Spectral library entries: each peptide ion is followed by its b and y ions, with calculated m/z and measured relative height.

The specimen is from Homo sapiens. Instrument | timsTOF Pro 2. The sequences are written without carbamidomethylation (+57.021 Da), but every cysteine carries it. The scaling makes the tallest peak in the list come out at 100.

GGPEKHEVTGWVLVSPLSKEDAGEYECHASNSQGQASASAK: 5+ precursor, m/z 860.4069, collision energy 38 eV
[496.743, 94] = b10++; [534.288, 19] = y6; [589.783, 21] = b11++; [639.317, 77] = b12++; [672.319, 100] = y14++
[834.410, 18] = b8; [898.387, 94] = y17++; [1048.502, 58] = y11; [1256.536, 16] = y24++; [1277.627, 73] = b12
[1390.711, 18] = b13

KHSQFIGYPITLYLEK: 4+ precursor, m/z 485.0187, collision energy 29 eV
[389.239, 100] = y3; [481.252, 17] = b4; [552.303, 80] = y4; [766.435, 32] = y6; [798.426, 40] = b7
[961.489, 35] = b8

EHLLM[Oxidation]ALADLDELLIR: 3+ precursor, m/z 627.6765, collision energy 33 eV
[267.109, 100] = b2; [288.203, 15] = y2; [380.193, 96] = b3; [401.287, 78] = y3; [493.277, 43] = b4
[514.371, 32] = y4; [621.359, 32] = y11++; [643.414, 68] = y5; [711.349, 18] = b6; [758.441, 57] = y6
[871.525, 33] = y7; [895.471, 14] = b8; [986.552, 76] = y8; [1010.498, 18] = b9; [1057.589, 94] = y9

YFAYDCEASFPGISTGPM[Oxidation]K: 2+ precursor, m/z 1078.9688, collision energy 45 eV
[311.139, 34] = b2; [382.176, 74] = b3; [448.222, 29] = y4; [545.239, 88] = b4; [549.270, 100] = y5
[636.302, 44] = y6; [660.266, 16] = b5; [903.460, 51] = y9; [1020.377, 32] = b8; [1050.529, 11] = y10
[1107.409, 80] = b9; [1137.561, 40] = y11; [1208.598, 55] = y12; [1254.477, 12] = b10; [1337.641, 39] = y13
[1351.530, 27] = b11; [1497.671, 11] = y14; [1521.635, 11] = b13; [1612.698, 27] = y15

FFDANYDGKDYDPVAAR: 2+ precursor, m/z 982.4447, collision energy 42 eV
[410.171, 61] = b3; [513.314, 100] = y5; [595.251, 93] = b5; [628.341, 31] = y6; [758.314, 25] = b6
[791.405, 31] = y7; [906.432, 14] = y8; [1058.458, 24] = b9; [1091.548, 23] = y10; [1173.485, 27] = b10
[1206.575, 52] = y11; [1369.638, 12] = y12; [1451.575, 11] = b12; [1483.681, 58] = y13

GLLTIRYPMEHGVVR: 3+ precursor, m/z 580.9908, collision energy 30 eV
[567.336, 96] = y5; [678.864, 29] = y11++; [696.379, 34] = y6; [729.388, 54] = y12++; [785.930, 100] = y13++
[827.419, 30] = y7; [1045.586, 28] = b9

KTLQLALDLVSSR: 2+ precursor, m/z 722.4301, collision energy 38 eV
[343.234, 29] = b3; [349.183, 50] = y3; [448.251, 28] = y4; [561.336, 51] = y5; [584.377, 8] = b5
[655.414, 7] = b6; [676.362, 17] = y6; [768.498, 36] = b7; [789.446, 33] = y7; [860.484, 100] = y8
[883.525, 17] = b8; [973.568, 28] = y9; [1101.626, 36] = y10; [1182.709, 19] = b11; [1214.710, 25] = y11
[1315.758, 19] = y12

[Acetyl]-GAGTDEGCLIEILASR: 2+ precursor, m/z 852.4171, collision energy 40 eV
[262.151, 16] = y2; [333.188, 54] = y3; [446.272, 100] = y4; [559.356, 28] = y5; [688.399, 84] = y6
[801.483, 34] = y7; [914.567, 13] = y8; [1131.619, 27] = y10; [1260.662, 41] = y11; [1533.758, 44] = y14